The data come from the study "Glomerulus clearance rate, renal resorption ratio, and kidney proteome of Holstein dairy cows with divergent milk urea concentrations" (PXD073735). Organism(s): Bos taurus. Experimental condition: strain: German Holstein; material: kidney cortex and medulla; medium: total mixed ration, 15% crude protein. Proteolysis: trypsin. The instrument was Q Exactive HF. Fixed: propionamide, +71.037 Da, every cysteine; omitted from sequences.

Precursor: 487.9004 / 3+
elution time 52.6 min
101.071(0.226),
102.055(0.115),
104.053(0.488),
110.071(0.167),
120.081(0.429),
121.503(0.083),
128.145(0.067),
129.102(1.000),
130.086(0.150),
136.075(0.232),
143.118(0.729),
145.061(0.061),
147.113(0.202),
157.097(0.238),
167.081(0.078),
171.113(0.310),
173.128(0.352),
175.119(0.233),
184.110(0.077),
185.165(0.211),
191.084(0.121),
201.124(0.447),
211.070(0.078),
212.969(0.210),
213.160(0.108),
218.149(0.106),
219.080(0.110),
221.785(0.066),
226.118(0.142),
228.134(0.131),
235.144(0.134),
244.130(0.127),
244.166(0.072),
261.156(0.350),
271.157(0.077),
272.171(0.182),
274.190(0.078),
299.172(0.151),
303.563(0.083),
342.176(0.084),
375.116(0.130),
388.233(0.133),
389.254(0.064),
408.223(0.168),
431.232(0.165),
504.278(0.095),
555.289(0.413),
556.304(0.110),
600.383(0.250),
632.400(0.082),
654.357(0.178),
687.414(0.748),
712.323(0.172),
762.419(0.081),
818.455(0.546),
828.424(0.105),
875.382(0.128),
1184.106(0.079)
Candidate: AVQMGM[Oxidation]SSVFFNK
Est. probability: 60%
Other candidates: AVQM[Oxidation]GMSSVFFNK (35%)
The peaks do not settle the modification site.
Protein's organism: Bos taurus
Precursor neutral mass: 1460.679 Da
Peaks accounted for for the leading candidate: 147.113 -> y1, 261.156 -> y2, 408.223 -> y3, 555.289 -> y4, 654.357 -> y5, 828.424 -> y7, 171.113 -> b2, 299.172 -> b3, 129.102 -> y1-H2O, 130.086 -> y1-NH3, 244.130 -> y2-NH3, 143.118 -> a2, 101.071 -> imm Q, 104.053 -> imm M, 120.081 -> imm F